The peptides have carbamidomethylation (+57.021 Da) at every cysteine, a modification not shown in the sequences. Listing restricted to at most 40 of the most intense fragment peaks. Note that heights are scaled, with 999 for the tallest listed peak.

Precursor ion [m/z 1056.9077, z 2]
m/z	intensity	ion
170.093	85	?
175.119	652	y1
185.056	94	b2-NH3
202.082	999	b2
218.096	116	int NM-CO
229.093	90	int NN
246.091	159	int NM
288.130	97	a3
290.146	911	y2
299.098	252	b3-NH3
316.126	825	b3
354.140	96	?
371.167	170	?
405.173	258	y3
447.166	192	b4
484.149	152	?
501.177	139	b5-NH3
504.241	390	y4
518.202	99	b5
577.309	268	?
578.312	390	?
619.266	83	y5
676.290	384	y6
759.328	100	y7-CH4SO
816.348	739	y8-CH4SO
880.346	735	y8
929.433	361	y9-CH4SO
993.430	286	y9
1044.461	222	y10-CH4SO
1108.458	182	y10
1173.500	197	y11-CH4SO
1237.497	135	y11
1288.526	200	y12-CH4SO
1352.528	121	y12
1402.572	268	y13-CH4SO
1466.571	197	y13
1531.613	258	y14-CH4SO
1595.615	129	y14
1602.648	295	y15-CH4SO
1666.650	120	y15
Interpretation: SNNMAENDEDIGM(ox)GDVDDR
Conf.: near certain, 99%
Lower-ranked matches: none close
Modifications: oxidation on M13
Chemical formula: C79H125N25O39S2
Calculated monoisotopic mass: 2111.8008 Da
Error: +0.0 ppm
Explained intensity: 90%
Bond coverage: 16 of 18
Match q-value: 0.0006

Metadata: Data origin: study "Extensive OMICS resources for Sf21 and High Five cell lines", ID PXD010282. The study covers Spodoptera frugiperda and Trichoplusia ni. Cleavage enzyme: trypsin. Fragments with a clear isotope pattern were recalculated as singly charged ions.